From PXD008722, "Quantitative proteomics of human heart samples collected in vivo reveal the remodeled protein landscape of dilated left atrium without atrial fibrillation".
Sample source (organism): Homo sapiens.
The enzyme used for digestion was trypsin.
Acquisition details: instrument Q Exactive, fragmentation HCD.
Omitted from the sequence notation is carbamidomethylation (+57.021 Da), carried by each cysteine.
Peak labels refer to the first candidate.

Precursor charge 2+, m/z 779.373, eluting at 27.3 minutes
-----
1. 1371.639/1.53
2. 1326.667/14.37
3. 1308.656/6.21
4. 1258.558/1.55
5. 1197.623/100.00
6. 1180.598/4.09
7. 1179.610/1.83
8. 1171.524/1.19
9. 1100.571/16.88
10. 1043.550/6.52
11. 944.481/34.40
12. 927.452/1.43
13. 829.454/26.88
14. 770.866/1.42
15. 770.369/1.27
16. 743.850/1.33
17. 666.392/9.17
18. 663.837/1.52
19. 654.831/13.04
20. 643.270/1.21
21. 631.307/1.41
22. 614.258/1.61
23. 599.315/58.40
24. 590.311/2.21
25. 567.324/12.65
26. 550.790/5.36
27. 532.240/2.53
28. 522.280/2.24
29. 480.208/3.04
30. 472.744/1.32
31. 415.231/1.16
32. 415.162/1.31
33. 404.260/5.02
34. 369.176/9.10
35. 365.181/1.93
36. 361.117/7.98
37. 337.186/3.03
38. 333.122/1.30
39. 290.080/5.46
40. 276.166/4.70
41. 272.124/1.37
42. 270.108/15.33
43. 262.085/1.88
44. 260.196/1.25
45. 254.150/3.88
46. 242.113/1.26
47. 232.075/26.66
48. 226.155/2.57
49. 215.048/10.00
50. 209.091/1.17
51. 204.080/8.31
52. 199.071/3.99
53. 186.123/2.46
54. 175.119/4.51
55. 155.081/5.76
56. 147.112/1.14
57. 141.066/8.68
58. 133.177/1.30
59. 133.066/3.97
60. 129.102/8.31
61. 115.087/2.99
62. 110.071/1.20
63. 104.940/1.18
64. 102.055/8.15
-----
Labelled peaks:
102.055	immonium E
155.081	int. PG
175.119	y1
204.080	a2
232.075	b2
254.150	int. PGV
262.085	int. CE-CO
272.124	int. GVD
276.166	y2
290.080	int. CE
333.122	a3
361.117	b3
369.176	int. PGVD
404.260	y3
415.231	y6 2+
472.744	y7 2+
522.280	y8 2+
532.240	int. PGVDY
550.790	y9 2+
567.324	y4
590.311	y10-H2O 2+
599.315	y10 2+
614.258	b6
631.307	int. PGVDYV
654.831	y11-H2O 2+
663.837	y11 2+
666.392	y5
743.850	y12 2+
770.369	p-H2O 2+
770.866	p-H2O 2+ isotope
829.454	y6
927.452	y7-NH3
944.481	y7
1043.550	y8
1100.571	y9
1179.610	y10-H2O
1180.598	y10-NH3
1197.623	y10
1308.656	y11-H2O
1326.667	y11
Best candidate: ACEPGVDYVYKTR
Reliability: almost certain, 99%
Monoisotopic mass: 1556.7293 Da; Share of listed intensity explained: 84%; Bonds covered: 12 of 12; Residues whose order the peaks leave open: none